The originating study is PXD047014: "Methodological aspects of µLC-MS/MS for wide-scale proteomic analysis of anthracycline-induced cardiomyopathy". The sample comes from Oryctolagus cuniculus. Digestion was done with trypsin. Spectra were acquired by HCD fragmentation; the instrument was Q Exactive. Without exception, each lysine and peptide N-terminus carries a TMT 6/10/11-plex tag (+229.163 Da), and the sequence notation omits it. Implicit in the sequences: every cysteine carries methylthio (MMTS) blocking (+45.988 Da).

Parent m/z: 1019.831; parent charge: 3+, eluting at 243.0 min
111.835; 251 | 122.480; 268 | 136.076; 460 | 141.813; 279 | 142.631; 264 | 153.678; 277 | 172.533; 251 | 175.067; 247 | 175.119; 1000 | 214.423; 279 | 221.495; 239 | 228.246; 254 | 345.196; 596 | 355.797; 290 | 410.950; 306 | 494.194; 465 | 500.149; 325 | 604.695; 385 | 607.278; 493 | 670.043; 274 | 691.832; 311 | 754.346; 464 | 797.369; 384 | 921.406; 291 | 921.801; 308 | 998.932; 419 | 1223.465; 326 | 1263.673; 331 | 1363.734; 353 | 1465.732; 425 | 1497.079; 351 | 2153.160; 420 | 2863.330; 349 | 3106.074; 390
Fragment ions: immonium Y = 136.076, y1 = 175.119, b1 = 345.196, b2 = 494.194, b3 = 607.278, b4 = 754.346, b11++ = 797.369, b16++ = 998.932
Shortlist:
  DCIFVAWDRPDSDGGSPITGYLIER	90%
Molecular formula: C132[13C]4H206N33[15N]O42S2
Explained intensity: 35%
Cleavages seen: 7 of 24
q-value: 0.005
Residues the ladder does not order: V5-D11, S12-S16, P17-E24